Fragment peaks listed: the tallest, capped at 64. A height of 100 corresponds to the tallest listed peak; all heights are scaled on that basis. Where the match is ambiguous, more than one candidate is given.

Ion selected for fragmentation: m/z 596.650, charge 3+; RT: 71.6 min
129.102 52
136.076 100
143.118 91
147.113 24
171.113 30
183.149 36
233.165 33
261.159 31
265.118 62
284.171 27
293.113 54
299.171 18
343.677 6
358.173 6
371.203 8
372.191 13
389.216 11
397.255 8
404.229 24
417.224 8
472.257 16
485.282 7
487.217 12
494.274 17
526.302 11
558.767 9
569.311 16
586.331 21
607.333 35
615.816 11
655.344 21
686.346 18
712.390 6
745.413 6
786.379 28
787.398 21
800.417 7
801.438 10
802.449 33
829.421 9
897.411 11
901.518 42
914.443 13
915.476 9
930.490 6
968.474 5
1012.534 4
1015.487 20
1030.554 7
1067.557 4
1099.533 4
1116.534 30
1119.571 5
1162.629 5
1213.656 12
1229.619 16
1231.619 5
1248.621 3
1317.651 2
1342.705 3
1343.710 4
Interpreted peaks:
- y1 +K, 147.113
- y2 +H, 284.171
- y3 +L, 397.255
- y4 +E, 526.302
- y5 +E, 655.344
- y6 +M, 786.379
- y7 +Q, 914.443
- y8 +T, 1015.487
- y9 +T, 1116.534
- y9^2, 558.767
- y10 +L, 1229.619
- y11 +L, 1342.705
- b2 +GL, 171.113
- b3 +Q, 299.171
- y1-18, 129.102
- y7-17, 897.411
- y13-18^2, 800.417
- a2, 143.118
- int(LQF), 389.216
- y11 iso1, 1343.710
Ranked matches:
* GLQFLLTTQMEELHK | almost certain, 99%
Modifications: none; Chemical formula: C80H130N20O24S; Theoretical neutral mass: 1786.9288 Da; Intensity explained: 37%; Bonds covered: 13 of 14; Source protein: E3 ubiquitin-protein ligase SHPRH (Shprh, Q7TPQ3); Location: 1179-1193; Taxon: Mus musculus; Order taken from the database: G1-L2

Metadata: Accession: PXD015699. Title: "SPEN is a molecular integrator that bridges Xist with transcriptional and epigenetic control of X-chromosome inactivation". Taxon: Mus musculus. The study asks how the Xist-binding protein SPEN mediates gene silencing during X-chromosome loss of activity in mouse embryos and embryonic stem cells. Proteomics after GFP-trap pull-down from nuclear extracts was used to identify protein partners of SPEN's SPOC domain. Recorded for this sample: material: nuclear extract; extract: GFP-trap immunoprecipitate. The protease used was trypsin. Tandem mass spectra were obtained on Q Exactive HF-X by means of HCD fragmentation.